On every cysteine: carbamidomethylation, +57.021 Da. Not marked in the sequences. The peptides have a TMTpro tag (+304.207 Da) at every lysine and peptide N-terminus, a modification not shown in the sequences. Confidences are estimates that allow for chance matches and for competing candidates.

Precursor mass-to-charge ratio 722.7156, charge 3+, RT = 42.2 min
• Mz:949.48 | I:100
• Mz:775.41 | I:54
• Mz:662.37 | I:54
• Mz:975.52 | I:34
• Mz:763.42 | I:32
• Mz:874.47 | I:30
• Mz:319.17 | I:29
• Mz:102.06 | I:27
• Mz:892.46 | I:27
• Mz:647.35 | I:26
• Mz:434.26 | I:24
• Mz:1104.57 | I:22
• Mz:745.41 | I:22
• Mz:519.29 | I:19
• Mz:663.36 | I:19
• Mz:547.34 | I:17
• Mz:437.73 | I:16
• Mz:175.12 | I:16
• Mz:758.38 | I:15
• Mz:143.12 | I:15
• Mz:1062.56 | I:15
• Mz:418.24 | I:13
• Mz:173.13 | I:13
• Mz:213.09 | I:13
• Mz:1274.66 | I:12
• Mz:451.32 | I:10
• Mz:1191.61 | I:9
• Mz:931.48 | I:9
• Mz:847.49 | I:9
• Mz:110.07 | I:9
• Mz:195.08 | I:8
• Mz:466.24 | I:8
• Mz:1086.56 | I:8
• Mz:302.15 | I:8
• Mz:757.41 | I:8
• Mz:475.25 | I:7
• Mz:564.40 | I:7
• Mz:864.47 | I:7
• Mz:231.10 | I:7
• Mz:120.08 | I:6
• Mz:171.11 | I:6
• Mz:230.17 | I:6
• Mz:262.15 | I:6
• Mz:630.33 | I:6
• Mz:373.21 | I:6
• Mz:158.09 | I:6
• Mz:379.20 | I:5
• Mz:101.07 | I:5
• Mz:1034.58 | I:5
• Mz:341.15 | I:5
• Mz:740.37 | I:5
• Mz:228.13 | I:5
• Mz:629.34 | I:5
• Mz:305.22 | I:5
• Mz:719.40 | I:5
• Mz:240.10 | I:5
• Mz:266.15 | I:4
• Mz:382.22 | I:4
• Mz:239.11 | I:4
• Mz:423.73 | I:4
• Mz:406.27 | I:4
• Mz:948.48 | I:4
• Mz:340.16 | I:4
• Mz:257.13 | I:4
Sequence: ELDTEGLETVQQTVGSR [0.99]
Elemental formula: C84[13C]7H153N23[15N]2O35
Calculated mass: 2165.1136 Da
Mass error: +5.2 ppm
Share of listed intensity explained: 77%
Backbone bonds with an ion: 16 of 16
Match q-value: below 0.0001
From protein: Cilia- and flagella-associated protein 410 (Cfap410, Q8C6G1)
Location: 219-235
Order taken from the database: none
What each peak is: 175.12 y1 | 262.15 y2 | 319.17 y3 | 418.24 y4 | 519.29 y5 | 647.35 y6 | 775.41 y7 | 874.47 y8 | 975.52 y9 | 1104.57 y10 | 434.26 b1 | 547.34 b2 | 662.37 b3 | 763.42 b4 | 892.46 b5 | 949.48 b6 | 1062.56 b7 | 1191.61 b8 | 158.09 y1-NH3 | 302.15 y3-NH3 | 629.34 y6-H2O | 630.33 y6-NH3 | 758.38 y7-NH3 | 379.20 y7-H2O++ | 1086.56 y10-H2O | 745.41 b4-H2O | 406.27 a1 | 864.47 a5 | 143.12 int(GL-CO) | 171.11 int(GL) | 213.09 int(TE-H2O) | 228.13 int(VQ) | 231.10 int(TE) | 257.13 int(QQ) | 101.07 Q immonium | 102.06 E immonium | 305.22 intact tag

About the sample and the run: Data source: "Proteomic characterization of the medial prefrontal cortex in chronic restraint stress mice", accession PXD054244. Sample origin: Mus musculus. Conditions of this sample: material: medial prefrontal cortex. The digestion used trypsin. Acquisition instrument: Orbitrap Fusion Lumos.